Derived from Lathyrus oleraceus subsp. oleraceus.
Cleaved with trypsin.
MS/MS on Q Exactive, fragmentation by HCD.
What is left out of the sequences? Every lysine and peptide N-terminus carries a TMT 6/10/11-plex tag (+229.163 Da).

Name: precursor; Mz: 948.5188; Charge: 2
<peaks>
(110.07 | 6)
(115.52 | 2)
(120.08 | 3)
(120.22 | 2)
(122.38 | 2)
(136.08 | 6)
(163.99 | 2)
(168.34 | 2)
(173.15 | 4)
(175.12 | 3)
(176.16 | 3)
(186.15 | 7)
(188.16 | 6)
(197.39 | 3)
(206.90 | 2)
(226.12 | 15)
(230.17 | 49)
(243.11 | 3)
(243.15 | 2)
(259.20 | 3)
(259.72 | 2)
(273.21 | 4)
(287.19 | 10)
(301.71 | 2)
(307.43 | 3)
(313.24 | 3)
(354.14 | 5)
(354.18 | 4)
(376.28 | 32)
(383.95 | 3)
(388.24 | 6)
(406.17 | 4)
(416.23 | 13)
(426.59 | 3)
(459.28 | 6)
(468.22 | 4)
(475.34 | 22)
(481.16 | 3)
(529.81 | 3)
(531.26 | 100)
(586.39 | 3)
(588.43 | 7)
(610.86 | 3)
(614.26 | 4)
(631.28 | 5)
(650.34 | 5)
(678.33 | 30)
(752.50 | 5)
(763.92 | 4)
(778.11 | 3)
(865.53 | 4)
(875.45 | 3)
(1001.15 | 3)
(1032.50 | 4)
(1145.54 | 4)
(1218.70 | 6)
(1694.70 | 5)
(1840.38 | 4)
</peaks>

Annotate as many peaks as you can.
531.26: b_3; 230.17: tag ion; 376.28: y_1; 678.33: b_4; 475.34: y_2; 226.12: PQ internal; 416.23: b_2; 287.19: b_1; 588.43: y_3; 388.24: a_2; 136.08: imm. Y; 1218.70: y_8; 650.34: a_4; 631.28: PQQNY internal; 468.22: PQQN internal; 1145.54: b_8; 406.17: QNY internal; 865.53: y_5; 354.18: PQQ internal; 243.11: QN internal; 120.08: imm. F; 259.20: a_1

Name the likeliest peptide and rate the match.
GEDFPQQNYIVK
Match confidence: 99%

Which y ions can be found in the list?
y1, y2, y3, y5 and y8.